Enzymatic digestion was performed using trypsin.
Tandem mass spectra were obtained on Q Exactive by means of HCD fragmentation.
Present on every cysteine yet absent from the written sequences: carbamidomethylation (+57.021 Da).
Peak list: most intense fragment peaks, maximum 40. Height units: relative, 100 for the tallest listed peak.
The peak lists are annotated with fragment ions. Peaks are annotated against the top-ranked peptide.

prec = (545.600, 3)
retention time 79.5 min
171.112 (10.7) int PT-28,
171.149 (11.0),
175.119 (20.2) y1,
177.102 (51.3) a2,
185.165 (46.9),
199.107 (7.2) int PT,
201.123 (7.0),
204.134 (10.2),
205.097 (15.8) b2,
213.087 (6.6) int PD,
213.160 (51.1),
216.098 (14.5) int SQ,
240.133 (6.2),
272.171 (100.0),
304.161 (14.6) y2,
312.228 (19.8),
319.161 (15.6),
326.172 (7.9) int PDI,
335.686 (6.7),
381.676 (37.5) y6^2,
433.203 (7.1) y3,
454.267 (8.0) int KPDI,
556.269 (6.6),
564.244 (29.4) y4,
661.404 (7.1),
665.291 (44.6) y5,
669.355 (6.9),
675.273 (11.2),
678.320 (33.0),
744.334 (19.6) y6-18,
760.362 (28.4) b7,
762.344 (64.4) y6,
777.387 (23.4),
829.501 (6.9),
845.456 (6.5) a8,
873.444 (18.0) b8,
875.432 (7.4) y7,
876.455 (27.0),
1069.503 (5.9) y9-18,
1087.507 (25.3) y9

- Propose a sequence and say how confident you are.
  GFSQKPDIPTMEER [0.99]
Likely co-fragmented peptide: VIVVGYADPR, 2+, precursor 544.81. Ions: b2 at 213.16 | y2 at 272.17 | b3 at 312.23 | y6 at 678.32 | y7 at 777.39 | y8 at 876.46